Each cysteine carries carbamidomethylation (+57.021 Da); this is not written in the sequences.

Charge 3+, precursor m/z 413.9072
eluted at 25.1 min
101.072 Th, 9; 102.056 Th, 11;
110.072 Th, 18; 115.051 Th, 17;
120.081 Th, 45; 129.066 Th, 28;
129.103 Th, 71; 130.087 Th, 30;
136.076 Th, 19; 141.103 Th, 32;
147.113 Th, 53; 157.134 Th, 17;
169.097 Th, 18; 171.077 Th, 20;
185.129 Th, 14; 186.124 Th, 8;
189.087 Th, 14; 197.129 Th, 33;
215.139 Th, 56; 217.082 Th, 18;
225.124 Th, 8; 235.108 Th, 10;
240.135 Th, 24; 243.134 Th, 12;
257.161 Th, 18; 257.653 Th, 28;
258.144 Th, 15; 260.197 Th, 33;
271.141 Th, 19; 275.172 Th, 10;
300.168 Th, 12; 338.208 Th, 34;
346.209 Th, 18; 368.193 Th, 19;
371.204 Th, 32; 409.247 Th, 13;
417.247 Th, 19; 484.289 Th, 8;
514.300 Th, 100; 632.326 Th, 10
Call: EILAGK[GG]PAAQK - 0.99
Modified residues: a diglycine remnant of ubiquitin on K6
Molecular formula: C54H94N16O17
Theoretical neutral mass: 1238.6983 Da
Precursor error: +1.2 ppm
Explained intensity: 75%
Backbone bonds with an ion: 6 of 10
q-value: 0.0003
Protein's organism: Homo sapiens
Observed mass: 1238.700 Da
Peaks accounted for:
101.072 Th, 9 <immonium Q>; 102.056 Th, 11 <a1>;
110.072 Th, 18 <unknown>; 115.051 Th, 17 <unknown>;
120.081 Th, 45 <unknown>; 129.066 Th, 28 <int(AG)>;
129.103 Th, 71 <y1-H2O>; 130.087 Th, 30 <y1-NH3>;
136.076 Th, 19 <unknown>; 141.103 Th, 32 <int(PA-CO)>;
147.113 Th, 53 <y1>; 157.134 Th, 17 <int(LA-CO)>;
169.097 Th, 18 <int(PA)>; 171.077 Th, 20 <unknown>;
185.129 Th, 14 <int(LA)>; 186.124 Th, 8 <unknown>;
189.087 Th, 14 <unknown>; 197.129 Th, 33 <unknown>;
215.139 Th, 56 <a2>; 217.082 Th, 18 <unknown>;
225.124 Th, 8 <b2-H2O>; 235.108 Th, 10 <unknown>;
240.135 Th, 24 <int(PAA)>; 243.134 Th, 12 <b2>;
257.161 Th, 18 <y2-H2O>; 257.653 Th, 28 <y5^2>;
258.144 Th, 15 <y2-NH3>; 260.197 Th, 33 <unknown>;
271.141 Th, 19 <int(AAQ)>; 275.172 Th, 10 <y2>;
300.168 Th, 12 <int(GK[GG])>; 338.208 Th, 34 <b3-H2O>;
346.209 Th, 18 <y3>; 368.193 Th, 19 <int(PAAQ)>;
371.204 Th, 32 <int(AGK[GG])>; 409.247 Th, 13 <b4-H2O>;
417.247 Th, 19 <y4>; 484.289 Th, 8 <int(LAGK[GG])>;
514.300 Th, 100 <y5>; 632.326 Th, 10 <unknown>

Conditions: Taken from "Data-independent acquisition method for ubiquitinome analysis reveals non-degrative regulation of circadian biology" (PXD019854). Source organism: Homo sapiens. The sample: strain: U2OS; material: cells; treatment: MG132 (proteasome inhibitor); dose: 10 µM; time: 4 h; medium: DMEM with 10% fetal bovine serum; extract: diGly (K-ε-GG) antibody enrichment; fraction: pool P2. Proteins were digested with trypsin. Spectra from Q Exactive, fragmentation method HCD.